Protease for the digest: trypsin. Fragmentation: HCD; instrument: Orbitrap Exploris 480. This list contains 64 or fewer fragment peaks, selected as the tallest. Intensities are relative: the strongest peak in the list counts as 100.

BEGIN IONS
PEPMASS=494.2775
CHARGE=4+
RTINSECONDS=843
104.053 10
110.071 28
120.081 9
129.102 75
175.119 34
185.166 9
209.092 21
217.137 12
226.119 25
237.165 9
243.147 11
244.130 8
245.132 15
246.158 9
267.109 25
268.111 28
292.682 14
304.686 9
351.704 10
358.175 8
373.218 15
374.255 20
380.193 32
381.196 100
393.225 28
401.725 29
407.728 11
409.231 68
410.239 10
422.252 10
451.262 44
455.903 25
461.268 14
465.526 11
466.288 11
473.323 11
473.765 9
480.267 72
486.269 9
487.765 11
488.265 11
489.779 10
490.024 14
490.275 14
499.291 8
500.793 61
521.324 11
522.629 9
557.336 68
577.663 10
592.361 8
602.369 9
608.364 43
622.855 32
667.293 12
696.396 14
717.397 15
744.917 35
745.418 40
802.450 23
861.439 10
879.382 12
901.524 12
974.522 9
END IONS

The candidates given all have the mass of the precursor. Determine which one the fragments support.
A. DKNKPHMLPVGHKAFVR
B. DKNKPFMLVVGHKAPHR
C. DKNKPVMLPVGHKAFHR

Selected: B, DKNKPFMLVVGHKAPHR.

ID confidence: 99%
Annotated peaks:
104.053  imm M
110.071  imm H
120.081  imm F
175.119  y1
226.119  b2-H2O
243.147  KN internal
244.130  b2
245.132  PF internal
304.686  y5++
358.175  b3
373.218  y6++
393.225  VVGH internal
401.725  y7++
409.231  y3
422.252  VGHK internal
451.262  y8++
465.526  y16++++
480.267  y4
486.269  b4
487.765  b8++
488.265  b8++ M+1
489.779  precursor-H2O++++
490.024  precursor-NH3++++
490.275  precursor-NH3++++ M+1
500.793  y9++
522.629  b14+++
557.336  y10++
577.663  y15+++
608.364  y5
622.855  y11++
696.396  y12++
744.917  y13++
745.418  y6
802.450  y7
861.439  b7
901.524  y8
974.522  b8
Another precursor seems to contribute: DYRMTPDEVKAR (3+), giving y2 246.158, y3 374.255, y4 473.323, y5 602.369, b5 667.293, y6 717.397